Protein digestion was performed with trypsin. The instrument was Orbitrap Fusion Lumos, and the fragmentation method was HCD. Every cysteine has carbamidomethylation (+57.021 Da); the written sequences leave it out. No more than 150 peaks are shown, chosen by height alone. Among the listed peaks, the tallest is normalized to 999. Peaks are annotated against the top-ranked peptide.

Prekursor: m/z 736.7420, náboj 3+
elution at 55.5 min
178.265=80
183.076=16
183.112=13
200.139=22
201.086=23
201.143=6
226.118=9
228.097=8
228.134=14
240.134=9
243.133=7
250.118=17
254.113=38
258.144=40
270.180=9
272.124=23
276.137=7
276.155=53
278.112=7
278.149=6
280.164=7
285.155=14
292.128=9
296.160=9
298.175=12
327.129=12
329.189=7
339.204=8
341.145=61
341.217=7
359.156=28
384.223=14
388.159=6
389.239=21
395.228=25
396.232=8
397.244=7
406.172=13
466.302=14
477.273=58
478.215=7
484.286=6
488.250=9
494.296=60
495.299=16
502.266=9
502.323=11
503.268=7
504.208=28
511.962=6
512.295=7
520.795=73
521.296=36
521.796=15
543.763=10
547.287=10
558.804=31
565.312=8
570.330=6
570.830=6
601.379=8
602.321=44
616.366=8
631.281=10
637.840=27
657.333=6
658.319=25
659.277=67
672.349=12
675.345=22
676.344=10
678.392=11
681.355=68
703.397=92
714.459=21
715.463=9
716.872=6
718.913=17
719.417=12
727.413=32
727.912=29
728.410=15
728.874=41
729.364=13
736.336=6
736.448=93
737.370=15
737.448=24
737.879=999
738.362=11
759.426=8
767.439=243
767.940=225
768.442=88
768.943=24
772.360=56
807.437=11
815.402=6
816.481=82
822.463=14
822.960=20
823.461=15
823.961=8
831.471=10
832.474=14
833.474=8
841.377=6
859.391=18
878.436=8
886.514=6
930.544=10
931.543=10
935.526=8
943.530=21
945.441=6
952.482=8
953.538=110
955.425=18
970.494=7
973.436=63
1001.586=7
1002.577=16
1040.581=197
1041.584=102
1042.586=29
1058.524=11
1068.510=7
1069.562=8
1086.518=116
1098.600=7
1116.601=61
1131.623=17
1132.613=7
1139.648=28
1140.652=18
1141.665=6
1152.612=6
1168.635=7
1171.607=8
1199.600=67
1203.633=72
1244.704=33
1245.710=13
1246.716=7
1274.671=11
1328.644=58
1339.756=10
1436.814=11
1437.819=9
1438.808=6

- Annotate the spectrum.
  y5 601.379
y6 714.459
y8 886.514
y9 943.530
y10 1040.581
y10++ 520.795
y11 1139.648
y11++ 570.330
y13 1339.756
y14 1436.814
y14++ 718.913
y15++ 767.439
y16++ 831.471
b3 270.180
b4 384.223
b5 547.287
b6 675.345
b9 970.494
b10 1069.562
b11 1168.635
y16-H2O++ 822.463
y16-NH3++ 822.960
b6-H2O 657.333
b6-NH3 658.319
b9-H2O 952.482
int. PPT-H2O 278.149
int. PTV-H2O 280.164
int. GIN 285.155
int. PPT 296.160
int. PTV 298.175
int. PGGD 327.129
int. PPTV 395.228
int. PTVV 397.244
int. NYQ 406.172
int. PPTVV 494.296
int. PPTV isotope 396.232
int. PPTVV isotope 495.299
y10++ isotope 521.296
y10++ 2nd isotope 521.796
y11++ isotope 570.830
b6 isotope 676.344
y6 isotope 715.463
y14++ isotope 719.417
y15++ isotope 767.940
y15++ 2nd isotope 768.442
y15++ 3rd isotope 768.943
y16-NH3++ isotope 823.461
y16-NH3++ 2nd isotope 823.961
y10 isotope 1041.584
y10 2nd isotope 1042.586
y11 isotope 1140.652
y11 2nd isotope 1141.665
y14 isotope 1437.819

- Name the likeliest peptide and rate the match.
  1) VGINYQPPTVVPGGDLAKVQR, probability 0.99

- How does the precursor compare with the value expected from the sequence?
  Using the theoretical m/z of 736.7427, one obtains an error of -0.9 ppm.

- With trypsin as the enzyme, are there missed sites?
  1 missed: after K18.